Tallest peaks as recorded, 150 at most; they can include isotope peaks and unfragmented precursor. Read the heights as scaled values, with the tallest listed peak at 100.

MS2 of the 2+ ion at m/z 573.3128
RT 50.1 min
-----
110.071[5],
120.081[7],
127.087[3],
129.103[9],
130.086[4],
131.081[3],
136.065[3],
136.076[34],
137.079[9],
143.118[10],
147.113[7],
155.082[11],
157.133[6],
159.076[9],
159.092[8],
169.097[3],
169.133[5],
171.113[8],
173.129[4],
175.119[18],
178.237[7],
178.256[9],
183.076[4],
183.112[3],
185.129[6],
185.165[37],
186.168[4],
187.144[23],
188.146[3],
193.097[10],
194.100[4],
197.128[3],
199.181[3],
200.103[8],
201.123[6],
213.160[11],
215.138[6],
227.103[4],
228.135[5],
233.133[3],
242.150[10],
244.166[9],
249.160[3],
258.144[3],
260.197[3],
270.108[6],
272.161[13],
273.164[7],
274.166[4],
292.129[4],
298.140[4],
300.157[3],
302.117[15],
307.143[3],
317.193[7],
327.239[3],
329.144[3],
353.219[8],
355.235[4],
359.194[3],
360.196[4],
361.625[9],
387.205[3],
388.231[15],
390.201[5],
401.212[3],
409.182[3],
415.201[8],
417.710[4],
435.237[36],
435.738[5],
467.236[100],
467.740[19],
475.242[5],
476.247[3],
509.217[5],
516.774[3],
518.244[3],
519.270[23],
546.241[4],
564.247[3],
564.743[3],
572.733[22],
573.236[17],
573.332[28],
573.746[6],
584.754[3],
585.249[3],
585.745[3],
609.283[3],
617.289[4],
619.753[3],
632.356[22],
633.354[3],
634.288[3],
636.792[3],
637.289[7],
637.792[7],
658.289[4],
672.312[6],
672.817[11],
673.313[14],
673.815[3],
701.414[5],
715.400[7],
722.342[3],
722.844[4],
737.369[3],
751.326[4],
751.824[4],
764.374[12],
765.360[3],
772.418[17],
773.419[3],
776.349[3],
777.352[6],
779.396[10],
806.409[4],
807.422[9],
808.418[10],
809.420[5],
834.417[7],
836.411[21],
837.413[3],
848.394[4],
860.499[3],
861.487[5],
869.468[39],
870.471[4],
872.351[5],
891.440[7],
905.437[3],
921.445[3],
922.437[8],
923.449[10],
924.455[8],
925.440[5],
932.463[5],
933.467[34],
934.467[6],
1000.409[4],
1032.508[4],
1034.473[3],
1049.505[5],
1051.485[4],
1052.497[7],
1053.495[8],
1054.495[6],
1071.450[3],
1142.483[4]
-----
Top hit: IVPGM[+15.9949]LMAAAR (almost certain)
Modifications: oxidation on M5; Formula: C49H88N14O13S2; Precursor mass error: +1.2 ppm; Matched intensity: 39%; Cleavages seen: 9 of 10; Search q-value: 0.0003; Order taken from the database: none
Peak identities: 175.12 y1, 185.17 a2, 186.17 a2 isotope, 213.16 b2, 302.12 int PGM[+15.9949], 317.19 y3, 387.21 int LMAA, 388.23 y4, 390.20 y7(2+), 415.20 int PGM[+15.9949]L, 435.24 y9-CH4SO(2+), 435.74 y9-CH4SO(2+) isotope, 467.24 y9(2+), 467.74 y9(2+) isotope, 516.77 y10(2+), 519.27 y5, 546.24 int PGM[+15.9949]LM, 632.36 y6, 633.35 y6 isotope, 772.42 y8-CH4SO, 773.42 y8-CH4SO isotope, 779.40 y7, 836.41 y8, 837.41 y8 isotope, 869.47 y9-CH4SO, 870.47 y9-CH4SO isotope, 933.47 y9, 934.47 y9 isotope

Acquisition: Taxon: Moorella thermoacetica ATCC 39073. Sample conditions: strain: ATCC 39073. Protein cleavage by trypsin. For these measurements the instrument was Orbitrap Fusion Lumos and fragmentation was done by HCD.